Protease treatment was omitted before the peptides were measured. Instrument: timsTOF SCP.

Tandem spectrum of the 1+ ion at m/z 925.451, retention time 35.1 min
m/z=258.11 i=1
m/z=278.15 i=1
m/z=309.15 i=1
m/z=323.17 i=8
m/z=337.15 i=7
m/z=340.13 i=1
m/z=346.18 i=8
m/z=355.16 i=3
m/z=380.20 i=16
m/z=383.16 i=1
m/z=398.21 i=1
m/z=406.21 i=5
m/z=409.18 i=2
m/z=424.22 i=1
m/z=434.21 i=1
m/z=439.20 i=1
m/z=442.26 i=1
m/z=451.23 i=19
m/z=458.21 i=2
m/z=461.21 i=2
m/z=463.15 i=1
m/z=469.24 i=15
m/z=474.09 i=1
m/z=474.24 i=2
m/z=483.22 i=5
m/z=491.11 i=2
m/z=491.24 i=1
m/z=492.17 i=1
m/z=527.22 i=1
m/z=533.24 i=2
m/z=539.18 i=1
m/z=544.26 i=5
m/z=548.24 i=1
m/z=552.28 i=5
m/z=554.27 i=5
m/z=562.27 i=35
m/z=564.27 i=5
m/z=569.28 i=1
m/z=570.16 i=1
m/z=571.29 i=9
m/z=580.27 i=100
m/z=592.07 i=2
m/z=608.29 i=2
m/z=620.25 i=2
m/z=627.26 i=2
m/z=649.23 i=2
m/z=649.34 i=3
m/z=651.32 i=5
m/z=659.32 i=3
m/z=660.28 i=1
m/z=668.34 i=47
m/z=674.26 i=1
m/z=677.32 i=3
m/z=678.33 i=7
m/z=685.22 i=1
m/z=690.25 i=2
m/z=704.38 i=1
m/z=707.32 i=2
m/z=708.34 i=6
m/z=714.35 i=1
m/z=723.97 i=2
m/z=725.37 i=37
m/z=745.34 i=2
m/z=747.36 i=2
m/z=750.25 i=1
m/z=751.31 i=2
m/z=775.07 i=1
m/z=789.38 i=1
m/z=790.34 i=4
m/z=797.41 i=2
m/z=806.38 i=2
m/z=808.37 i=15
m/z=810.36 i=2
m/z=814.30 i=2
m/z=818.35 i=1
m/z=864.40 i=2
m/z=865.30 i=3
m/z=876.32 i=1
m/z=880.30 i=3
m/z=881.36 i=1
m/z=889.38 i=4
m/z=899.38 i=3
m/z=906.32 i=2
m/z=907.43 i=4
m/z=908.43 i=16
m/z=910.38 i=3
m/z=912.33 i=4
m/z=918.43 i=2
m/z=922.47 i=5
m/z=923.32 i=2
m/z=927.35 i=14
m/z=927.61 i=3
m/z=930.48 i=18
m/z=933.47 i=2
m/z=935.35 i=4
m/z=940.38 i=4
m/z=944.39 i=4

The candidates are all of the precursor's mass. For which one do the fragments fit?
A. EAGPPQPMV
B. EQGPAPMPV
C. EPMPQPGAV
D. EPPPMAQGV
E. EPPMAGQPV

Answer: A
Matches among the b and y ions: 10 for A, 6 for B, 1 for C, 1 for D and 1 for E.

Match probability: 99%
Fragment matches: 580.27 is b6, 668.34 is y6, 725.37 is y7, 562.27 is b6-18, 380.20 is int GPPQ, 808.37 is b8, 571.29 is y5, 323.17 is int PPQ, 346.18 is y3, 337.15 is b4-18, 708.34 is y7-17, 651.32 is y6-17, 554.27 is y5-17, 552.28 is a6, 907.43 is p-18, 659.32 is b7-18, 677.32 is b7, 649.34 is a7, 355.16 is b4, 474.24 is y4, 258.11 is b3, 434.21 is b5-18